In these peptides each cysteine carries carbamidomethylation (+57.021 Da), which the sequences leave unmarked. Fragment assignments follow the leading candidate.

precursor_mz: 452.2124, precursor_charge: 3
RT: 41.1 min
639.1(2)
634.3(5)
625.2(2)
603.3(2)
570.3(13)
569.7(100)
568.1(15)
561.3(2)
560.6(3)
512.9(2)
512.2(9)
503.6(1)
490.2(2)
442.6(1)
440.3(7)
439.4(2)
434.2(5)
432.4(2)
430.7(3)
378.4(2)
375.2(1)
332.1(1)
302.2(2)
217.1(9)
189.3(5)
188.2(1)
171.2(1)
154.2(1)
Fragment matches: y4+ (490.2); y5+ (603.3); y8++ (512.2); y9++ (569.7); y10++ (634.3); b2+ (217.1)
Potential peptides:
  SEDCFILDHGR[Label:13C(6)]: very high, 99%
Calculated mass: 1353.6079 Da
Precursor mass error: +5.5 ppm
Explained intensity: 63%
Bond coverage: 5 of 10
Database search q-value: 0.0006
Protein: Gelsolin (Gsn, P13020)
Taxon: Mus musculus
Order taken from the database: C4-I6, D8-R11

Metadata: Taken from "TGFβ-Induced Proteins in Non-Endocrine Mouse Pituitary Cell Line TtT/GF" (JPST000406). Source organism: Mus musculus. Recorded for this sample: strain: TtT/GF; material: cultured cells; silac mix: vehicle (light) and SB431542 TGFβ receptor I inhibitor (heavy); fraction: fraction 3. Proteins were digested with trypsin. Measurements were performed with LTQ Orbitrap as the instrument. Fragments were measured at unit resolution, so match them within 0.5 m/z.